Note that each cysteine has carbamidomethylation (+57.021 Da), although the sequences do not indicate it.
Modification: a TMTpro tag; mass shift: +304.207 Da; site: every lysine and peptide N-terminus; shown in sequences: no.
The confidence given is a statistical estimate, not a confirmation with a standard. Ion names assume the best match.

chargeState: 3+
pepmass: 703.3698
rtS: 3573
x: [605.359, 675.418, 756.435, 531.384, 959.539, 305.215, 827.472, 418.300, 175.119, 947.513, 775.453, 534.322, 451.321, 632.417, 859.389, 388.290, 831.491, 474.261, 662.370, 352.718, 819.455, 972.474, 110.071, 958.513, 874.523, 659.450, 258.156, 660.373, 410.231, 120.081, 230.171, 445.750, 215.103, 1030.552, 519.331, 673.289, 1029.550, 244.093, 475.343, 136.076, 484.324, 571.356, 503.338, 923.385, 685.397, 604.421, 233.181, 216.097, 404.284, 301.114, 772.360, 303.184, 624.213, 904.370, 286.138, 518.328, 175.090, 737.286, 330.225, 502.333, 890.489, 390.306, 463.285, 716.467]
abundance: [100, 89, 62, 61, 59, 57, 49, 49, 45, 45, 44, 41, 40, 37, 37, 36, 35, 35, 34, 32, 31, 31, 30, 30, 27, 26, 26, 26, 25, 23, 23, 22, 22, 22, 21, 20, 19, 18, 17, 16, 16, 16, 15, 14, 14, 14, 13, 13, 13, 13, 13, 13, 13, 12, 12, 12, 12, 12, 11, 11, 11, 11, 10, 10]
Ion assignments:
- b2, 531.384
- b6, 959.539
- cleaved tag, 305.215
- b1, 418.300
- y1, 175.119
- y8-CH4SO, 859.389
- b5, 831.491
- y9-CH4SO, 972.474
- b3, 659.450
- y2-CH4SO, 258.156
- y6-CH4SO, 673.289
- y8, 923.385
- y7-CH4SO, 772.360
- y6, 737.286
- a1, 390.306
- b4, 716.467
Proposed peptide: LIQGDQILSVNGEDM(+15.99)R
Match probability: 0.99
Formula: C82[13C]7H151N23[15N]2O31S
Error: -1.3 ppm
Matched intensity: 29%
Source protein: InaD-like protein (PATJ, Q8NI35)
Protein's organism: Homo sapiens
Neutral mass: 2107.088 Da
Residues the ladder does not order: S9-V10, N11-M15

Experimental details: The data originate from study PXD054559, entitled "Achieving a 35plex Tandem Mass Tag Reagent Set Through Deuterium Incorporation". Species sampled: Homo sapiens. Conditions of this sample: material: cells. Protein cleavage by trypsin. Ions fragmented via HCD.